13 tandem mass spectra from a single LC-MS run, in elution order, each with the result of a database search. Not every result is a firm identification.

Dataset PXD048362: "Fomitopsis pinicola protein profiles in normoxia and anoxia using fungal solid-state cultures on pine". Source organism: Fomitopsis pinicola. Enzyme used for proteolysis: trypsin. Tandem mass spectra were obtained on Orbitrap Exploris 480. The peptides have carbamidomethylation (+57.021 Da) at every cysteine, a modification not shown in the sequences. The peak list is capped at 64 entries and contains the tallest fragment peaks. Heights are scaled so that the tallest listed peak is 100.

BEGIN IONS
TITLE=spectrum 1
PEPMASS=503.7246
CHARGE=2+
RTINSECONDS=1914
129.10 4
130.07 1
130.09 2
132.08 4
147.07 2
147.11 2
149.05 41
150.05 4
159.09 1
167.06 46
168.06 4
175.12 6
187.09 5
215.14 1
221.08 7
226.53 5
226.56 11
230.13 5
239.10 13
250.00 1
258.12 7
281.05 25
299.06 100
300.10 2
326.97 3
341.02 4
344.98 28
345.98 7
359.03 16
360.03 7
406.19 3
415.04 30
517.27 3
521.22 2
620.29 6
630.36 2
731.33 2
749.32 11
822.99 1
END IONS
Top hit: AWEVDACR (90%)
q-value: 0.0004
Observed mass: 1005.435 Da
Residues whose order the peaks leave open: A1-W2, A6-C7
Explained peaks: 159.09 (Imm-W), 175.12 (y1), 230.13 (a2), 258.12 (b2), 406.19 (y3), 521.22 (y4), 620.29 (y5), 731.33 (y6-H2O), 749.32 (y6)

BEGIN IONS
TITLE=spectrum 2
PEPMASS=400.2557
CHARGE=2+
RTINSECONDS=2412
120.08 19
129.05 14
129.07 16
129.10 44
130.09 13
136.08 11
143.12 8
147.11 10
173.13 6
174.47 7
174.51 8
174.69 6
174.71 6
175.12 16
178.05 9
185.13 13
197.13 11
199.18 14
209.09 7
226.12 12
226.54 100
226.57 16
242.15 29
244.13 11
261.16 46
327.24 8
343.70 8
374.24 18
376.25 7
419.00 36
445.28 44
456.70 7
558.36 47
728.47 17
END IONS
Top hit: AGLLALNK (99%)
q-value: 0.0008
Observed mass: 798.497 Da
Residues whose order the peaks leave open: none
Explained peaks: 129.07 (b2), 129.10 (y1-H2O), 130.09 (y1-NH3), 147.11 (y1), 242.15 (b3), 244.13 (y2-NH3), 261.16 (y2), 374.24 (y3), 445.28 (y4), 558.36 (y5), 728.47 (y7)

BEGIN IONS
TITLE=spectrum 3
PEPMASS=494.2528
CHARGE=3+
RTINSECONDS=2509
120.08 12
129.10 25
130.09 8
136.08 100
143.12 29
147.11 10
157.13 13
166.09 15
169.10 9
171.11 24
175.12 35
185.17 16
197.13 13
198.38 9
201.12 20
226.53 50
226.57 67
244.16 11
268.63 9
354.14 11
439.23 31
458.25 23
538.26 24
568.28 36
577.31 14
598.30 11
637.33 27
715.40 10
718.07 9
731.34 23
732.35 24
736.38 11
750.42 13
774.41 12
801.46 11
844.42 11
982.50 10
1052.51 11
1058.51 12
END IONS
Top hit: ALTHDVLYETYR (99%)
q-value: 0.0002
Observed mass: 1479.737 Da
Residues whose order the peaks leave open: A1-T3, T10-Y11
Explained peaks: 136.08 (Imm-Y), 157.13 (a2), 175.12 (y1), 354.14 (THD internal), 439.23 (y3), 538.26 (b5), 568.28 (y4), 598.30 (y9²⁺), 637.33 (b6), 731.34 (y5), 844.42 (y6), 1058.51 (y8)

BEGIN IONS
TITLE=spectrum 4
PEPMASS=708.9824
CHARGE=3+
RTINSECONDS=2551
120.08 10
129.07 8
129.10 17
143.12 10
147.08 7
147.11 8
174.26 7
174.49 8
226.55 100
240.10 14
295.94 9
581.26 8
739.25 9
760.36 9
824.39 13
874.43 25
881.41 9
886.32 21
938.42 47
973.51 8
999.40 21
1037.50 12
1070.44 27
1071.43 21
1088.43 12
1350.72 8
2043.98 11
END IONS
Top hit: EQDCSHFLAVGGGSVM[Oxidation]DTAK (90%)
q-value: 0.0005
Observed mass: 2123.925 Da
Residues whose order the peaks leave open: E1-A9, G13-V15, M16-A19
Explained peaks: 120.08 (Imm-F), 129.10 (y1-H2O), 147.11 (y1), 240.10 (b2-H2O), 581.26 (y5), 739.25 (b6-H2O), 824.39 (y8), 874.43 (y10-CH4SO), 881.41 (y9), 886.32 (b7-H2O), 938.42 (y10), 999.40 (b8-H2O), 1037.50 (y11), 1070.44 (b9-H2O), 1071.43 (b9-NH3), 1088.43 (b9)

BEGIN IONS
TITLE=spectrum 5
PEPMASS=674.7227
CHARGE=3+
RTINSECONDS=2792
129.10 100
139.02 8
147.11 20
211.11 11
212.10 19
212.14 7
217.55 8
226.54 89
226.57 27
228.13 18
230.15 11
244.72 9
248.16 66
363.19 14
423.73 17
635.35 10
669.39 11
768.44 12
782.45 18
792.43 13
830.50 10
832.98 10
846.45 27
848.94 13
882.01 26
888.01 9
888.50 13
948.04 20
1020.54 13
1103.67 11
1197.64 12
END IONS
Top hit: KMVQANPGIRPVAIALDTK (90%)
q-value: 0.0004
Source protein: Pyruvate kinase (FOMPIDRAFT_87594, S8EID1)
Observed mass: 2021.146 Da
Residues whose order the peaks leave open: K1-M2, V3-Q4, A5-P11, V12-L16
Explained peaks: 129.10 (y1-H2O), 147.11 (y1), 230.15 (y2-H2O), 248.16 (y2), 363.19 (y3), 768.44 (y15²⁺), 830.50 (y8), 882.01 (y17²⁺), 888.01 (b17²⁺)

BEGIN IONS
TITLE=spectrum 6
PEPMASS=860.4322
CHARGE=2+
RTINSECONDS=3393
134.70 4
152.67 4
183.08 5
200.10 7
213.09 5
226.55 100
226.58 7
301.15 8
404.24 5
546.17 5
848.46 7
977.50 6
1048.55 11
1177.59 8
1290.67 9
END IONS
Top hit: ETAQLEAEAFVQQQK (90%)
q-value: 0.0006
Observed mass: 1718.850 Da
Residues whose order the peaks leave open: E1-Q4, A9-K15
Explained peaks: 213.09 (b2-H2O), 301.15 (TAQ internal), 848.46 (y7), 977.50 (y8), 1048.55 (y9), 1177.59 (y10), 1290.67 (y11)

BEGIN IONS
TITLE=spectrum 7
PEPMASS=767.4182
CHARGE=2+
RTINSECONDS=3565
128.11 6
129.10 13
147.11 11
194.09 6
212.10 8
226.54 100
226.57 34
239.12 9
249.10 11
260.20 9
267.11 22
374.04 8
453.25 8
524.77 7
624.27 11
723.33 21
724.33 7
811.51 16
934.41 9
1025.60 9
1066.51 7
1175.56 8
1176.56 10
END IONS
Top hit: HEELDVPNLQVIK (99%)
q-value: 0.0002
Observed mass: 1532.822 Da
Residues whose order the peaks leave open: H1-E2, E3-L4, P7-N8, L9-Q10
Explained peaks: 129.10 (y1-H2O), 147.11 (y1), 239.12 (a2), 249.10 (b2-H2O), 260.20 (y2), 267.11 (b2), 453.25 (PNLQ internal), 624.27 (b5), 723.33 (b6), 811.51 (y7), 934.41 (b8), 1025.60 (y9), 1175.56 (b10), 1176.56 (b10 iso1)

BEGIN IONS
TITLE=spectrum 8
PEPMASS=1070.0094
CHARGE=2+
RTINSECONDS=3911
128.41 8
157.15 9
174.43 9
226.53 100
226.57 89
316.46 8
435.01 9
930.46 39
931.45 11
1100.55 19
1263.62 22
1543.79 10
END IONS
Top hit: ATVM[Oxidation]NPM[Oxidation]VYGLPTEEEIGR (60%) / anything else (40%)
Observed mass: 2138.004 Da
Explained peaks: 930.46 (y8), 1100.55 (y10), 1263.62 (y11)

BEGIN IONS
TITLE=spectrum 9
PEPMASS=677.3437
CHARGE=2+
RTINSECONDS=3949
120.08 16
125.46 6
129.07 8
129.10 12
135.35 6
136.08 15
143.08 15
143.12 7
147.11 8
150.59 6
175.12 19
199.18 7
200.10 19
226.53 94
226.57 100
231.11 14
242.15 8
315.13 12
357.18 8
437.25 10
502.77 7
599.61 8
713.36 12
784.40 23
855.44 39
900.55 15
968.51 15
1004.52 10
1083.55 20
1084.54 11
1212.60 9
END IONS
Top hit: AAGADIAAFEYVR (99%)
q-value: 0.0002
Source protein: SLY1 protein (FOMPIDRAFT_100248, S8FTQ7)
Observed mass: 1352.673 Da
Residues whose order the peaks leave open: F9-E10, Y11-V12
Explained peaks: 120.08 (Imm-F), 136.08 (Imm-Y), 143.08 (b2), 175.12 (y1), 200.10 (b3), 315.13 (AGAD internal), 357.18 (GADI internal), 437.25 (y3), 713.36 (y5), 784.40 (y6), 855.44 (y7), 968.51 (y8), 1083.55 (y9)

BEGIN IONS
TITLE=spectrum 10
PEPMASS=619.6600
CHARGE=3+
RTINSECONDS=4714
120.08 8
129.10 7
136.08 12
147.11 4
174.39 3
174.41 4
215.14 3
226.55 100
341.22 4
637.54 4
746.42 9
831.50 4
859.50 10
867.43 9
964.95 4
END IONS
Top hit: ALREIYLMPFM[Oxidation]ISEK (85%) / anything else (15%)
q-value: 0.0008
Source protein: beta-glucosidase (FOMPIDRAFT_80649, S8DU32)
Observed mass: 1855.958 Da
Residues whose order the peaks leave open: A1-Y6, P9-E14
Explained peaks: 120.08 (Imm-F), 129.10 (y1-H2O), 136.08 (Imm-Y), 147.11 (y1), 746.42 (b6), 859.50 (b7), 867.43 (y7)

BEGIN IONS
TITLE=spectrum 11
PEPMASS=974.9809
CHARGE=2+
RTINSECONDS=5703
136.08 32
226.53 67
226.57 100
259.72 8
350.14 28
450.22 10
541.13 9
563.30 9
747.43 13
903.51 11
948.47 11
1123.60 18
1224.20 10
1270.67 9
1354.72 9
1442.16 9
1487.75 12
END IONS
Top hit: YADLSEFGYGVAILSESK (90%)
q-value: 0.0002
Observed mass: 1947.947 Da
Residues whose order the peaks leave open: Y1-D3, L4-E6, G8-Y9, G10-V11, A12-I13, S15-K18
Explained peaks: 136.08 (Imm-Y), 350.14 (b3), 450.22 (y4), 563.30 (y5), 747.43 (y7), 903.51 (y9), 1123.60 (y11), 1270.67 (y12)

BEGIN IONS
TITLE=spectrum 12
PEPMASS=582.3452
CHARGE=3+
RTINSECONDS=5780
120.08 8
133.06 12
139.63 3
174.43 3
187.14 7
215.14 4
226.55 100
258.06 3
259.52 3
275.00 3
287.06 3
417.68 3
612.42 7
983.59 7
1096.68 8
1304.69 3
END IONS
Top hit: LTFSSILEELPVKIR (90%)
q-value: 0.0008
Source protein: Eukaryotic translation initiation factor 3 subunit H (FOMPIDRAFT_1114837, S8EKR7)
Observed mass: 1744.014 Da
Residues whose order the peaks leave open: L1-T2, F3-I6, E8-L10, P11-R15
Explained peaks: 120.08 (Imm-F), 187.14 (a2), 215.14 (b2), 612.42 (y5), 983.59 (y8), 1096.68 (y9)

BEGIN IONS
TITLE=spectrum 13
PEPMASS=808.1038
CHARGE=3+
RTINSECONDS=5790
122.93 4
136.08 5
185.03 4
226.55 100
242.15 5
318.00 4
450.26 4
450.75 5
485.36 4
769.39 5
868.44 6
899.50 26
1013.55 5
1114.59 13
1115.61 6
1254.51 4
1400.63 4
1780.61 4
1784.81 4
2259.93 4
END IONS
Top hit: LQQEAQAVLDVITNPEVAQSLR (90%)
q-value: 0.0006
Observed mass: 2421.290 Da
Residues whose order the peaks leave open: L1-Q2, Q3-A7, L9-I12, P15-R22
Explained peaks: 242.15 (b2), 450.26 (y8²⁺), 769.39 (b7), 868.44 (b8), 899.50 (y8), 1013.55 (y9), 1114.59 (y10)